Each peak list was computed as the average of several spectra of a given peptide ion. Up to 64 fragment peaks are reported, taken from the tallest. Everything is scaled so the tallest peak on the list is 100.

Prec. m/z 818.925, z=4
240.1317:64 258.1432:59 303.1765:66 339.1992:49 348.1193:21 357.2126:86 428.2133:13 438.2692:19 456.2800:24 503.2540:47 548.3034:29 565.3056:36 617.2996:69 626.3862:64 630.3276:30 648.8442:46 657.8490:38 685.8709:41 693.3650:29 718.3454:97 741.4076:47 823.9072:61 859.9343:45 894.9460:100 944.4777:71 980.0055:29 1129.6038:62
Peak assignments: 240.13 b2-H2O; 258.14 b2; 303.18 y3; 339.20 b3-H2O; 348.12 internal AM(ox)E; 357.21 b3; 438.27 b4-H2O; 456.28 b4; 503.25 y5; 548.30 b11-H2O²⁺; 617.30 y6; 626.39 b6; 648.84 b13-H2O²⁺; 657.85 b13²⁺; 685.87 y14²⁺; 693.37 b14²⁺; 718.35 y7; 741.41 b7; 823.91 y16²⁺; 894.95 y18²⁺; 944.48 y19²⁺; 980.01 y20²⁺
Candidate: EKVVGIDLGTTNSAVAAM(ox)EGGKPTIVTNAEGAR - probable, 90%
Formula: C137H234N40O50S
Calculated mass: 3271.6718 Da
Share of listed intensity explained: 86%
Bonds covered: 14 of 32
Residues the ladder does not order: E1-K2, G5-I6, L8-S13, M18-E19, G20-V26, A29-E30, G31-R33

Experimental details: Source species: Zea mays. Fragmentation = CID.